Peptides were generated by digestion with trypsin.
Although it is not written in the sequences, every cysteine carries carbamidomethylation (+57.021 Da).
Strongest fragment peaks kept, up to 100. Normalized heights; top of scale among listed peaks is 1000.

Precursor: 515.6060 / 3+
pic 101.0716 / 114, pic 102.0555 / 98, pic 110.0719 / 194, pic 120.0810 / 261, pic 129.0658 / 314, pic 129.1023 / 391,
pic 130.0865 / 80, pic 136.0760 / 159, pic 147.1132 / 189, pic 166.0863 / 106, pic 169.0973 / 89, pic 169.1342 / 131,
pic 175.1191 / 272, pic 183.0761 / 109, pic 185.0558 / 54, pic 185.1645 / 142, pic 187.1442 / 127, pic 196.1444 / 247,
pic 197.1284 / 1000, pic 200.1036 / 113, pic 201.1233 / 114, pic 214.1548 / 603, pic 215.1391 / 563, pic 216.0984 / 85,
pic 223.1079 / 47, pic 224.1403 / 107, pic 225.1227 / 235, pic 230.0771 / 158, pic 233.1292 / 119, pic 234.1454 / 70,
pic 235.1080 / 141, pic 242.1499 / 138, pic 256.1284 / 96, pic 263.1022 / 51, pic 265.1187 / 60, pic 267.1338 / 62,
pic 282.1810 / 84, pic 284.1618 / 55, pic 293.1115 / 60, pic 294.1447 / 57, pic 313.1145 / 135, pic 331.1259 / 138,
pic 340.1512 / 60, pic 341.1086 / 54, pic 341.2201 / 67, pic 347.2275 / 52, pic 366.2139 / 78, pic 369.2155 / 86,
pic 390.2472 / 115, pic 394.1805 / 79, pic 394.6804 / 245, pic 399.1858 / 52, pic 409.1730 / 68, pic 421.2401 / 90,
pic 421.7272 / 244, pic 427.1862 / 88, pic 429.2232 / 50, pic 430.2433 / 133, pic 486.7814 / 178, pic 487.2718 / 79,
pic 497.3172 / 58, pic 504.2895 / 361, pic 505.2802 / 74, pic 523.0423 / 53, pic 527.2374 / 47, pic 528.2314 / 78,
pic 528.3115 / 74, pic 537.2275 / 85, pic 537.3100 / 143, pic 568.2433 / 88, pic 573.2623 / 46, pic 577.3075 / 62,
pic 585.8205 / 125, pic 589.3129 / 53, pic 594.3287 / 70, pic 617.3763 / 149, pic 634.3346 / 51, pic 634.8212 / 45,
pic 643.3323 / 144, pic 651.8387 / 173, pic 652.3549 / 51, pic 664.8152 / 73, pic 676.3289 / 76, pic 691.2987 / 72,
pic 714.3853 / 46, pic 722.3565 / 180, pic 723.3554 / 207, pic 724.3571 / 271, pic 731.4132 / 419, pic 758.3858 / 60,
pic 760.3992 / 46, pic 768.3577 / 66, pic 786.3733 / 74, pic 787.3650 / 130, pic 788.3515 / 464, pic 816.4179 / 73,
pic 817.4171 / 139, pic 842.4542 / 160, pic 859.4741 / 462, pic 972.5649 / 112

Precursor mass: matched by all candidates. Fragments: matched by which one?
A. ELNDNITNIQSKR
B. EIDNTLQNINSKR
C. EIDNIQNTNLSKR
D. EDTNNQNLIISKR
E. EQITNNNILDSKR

Which one? B, EIDNTLQNINSKR. Counting the matched b and y ions gives 4 for A, 14 for B, 6 for C, 2 for D and 3 for E.

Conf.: confident
Identified fragments: 101.0716: Imm-Q; 102.0555: a1; 175.1191: y1; 215.1391: a2; 225.1227: b2-H2O; 313.1145: internal DNT-H2O; 331.1259: internal DNT; 340.1512: b3-H2O; 366.2139: y6²⁺; 390.2472: y3; 421.2401: y7-H2O²⁺; 421.7272: y7-NH3²⁺; 430.2433: y7²⁺; 486.7814: y8²⁺; 487.2718: y4-NH3; 504.2895: y4; 528.3115: y9-H2O²⁺; 537.3100: y9²⁺; 573.2623: b5; 585.8205: y10-NH3²⁺; 594.3287: y10²⁺; 617.3763: y5; 643.3323: y11-NH3²⁺; 651.8387: y11²⁺; 714.3853: y6-NH3; 731.4132: y6; 842.4542: y7-NH3; 859.4741: y7; 972.5649: y8